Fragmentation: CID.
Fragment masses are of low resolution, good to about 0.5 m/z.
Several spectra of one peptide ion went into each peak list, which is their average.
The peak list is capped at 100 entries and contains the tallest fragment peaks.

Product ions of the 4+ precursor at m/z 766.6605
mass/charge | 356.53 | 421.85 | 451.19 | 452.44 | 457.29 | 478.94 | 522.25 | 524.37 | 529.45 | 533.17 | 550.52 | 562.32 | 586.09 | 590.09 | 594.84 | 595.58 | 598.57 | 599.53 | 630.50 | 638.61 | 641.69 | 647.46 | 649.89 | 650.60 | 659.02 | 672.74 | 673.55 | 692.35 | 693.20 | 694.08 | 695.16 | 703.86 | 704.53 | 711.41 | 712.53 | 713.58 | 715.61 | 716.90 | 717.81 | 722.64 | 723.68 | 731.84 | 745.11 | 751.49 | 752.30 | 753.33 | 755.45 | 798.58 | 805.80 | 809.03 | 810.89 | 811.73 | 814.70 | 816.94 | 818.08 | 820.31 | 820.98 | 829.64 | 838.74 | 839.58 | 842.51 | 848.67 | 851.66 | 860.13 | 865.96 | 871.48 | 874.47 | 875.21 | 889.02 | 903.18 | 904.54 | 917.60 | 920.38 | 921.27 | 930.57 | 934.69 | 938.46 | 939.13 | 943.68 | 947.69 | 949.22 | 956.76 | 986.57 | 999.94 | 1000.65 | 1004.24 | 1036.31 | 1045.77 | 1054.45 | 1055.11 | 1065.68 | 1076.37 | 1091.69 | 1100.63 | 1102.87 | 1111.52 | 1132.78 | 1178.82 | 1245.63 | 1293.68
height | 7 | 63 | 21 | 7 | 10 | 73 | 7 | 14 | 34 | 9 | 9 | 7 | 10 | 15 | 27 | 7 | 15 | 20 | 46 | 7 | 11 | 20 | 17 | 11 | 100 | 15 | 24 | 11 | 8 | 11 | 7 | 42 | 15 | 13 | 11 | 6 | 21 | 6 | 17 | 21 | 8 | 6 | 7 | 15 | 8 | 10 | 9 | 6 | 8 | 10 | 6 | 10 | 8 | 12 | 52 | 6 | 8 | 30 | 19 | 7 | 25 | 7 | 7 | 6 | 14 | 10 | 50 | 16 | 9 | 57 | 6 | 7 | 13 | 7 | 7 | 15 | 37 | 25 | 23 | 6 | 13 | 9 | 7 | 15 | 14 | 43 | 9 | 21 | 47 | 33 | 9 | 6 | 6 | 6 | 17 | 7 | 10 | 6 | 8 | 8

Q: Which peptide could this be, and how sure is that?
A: [+304.2054]-SGLSSDTLLDILDLGAMTNPM[+15.9949]FK[+304.2054]
How sure: confident

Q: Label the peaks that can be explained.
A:
mz,ion
451.19,y1
598.57,y2
842.51,y4
421.85,y4(2+)
478.94,y5(2+)
529.45,y6(2+)
594.84,y7(2+)
630.50,y8(2+)
659.02,y9(2+)
715.61,y10(2+)
829.64,y12(2+)
943.68,y14(2+)
999.94,y15(2+)
562.32,b3
1065.68,b8
1178.82,b9
1293.68,b10
703.86,b11(2+)
818.08,b13(2+)
874.47,b14(2+)
903.18,b15(2+)
1004.24,b17(2+)
1054.45,b18(2+)
1111.52,b19(2+)
1045.77,b18-H2O(2+)
938.46,b16(2+) or y5-H2O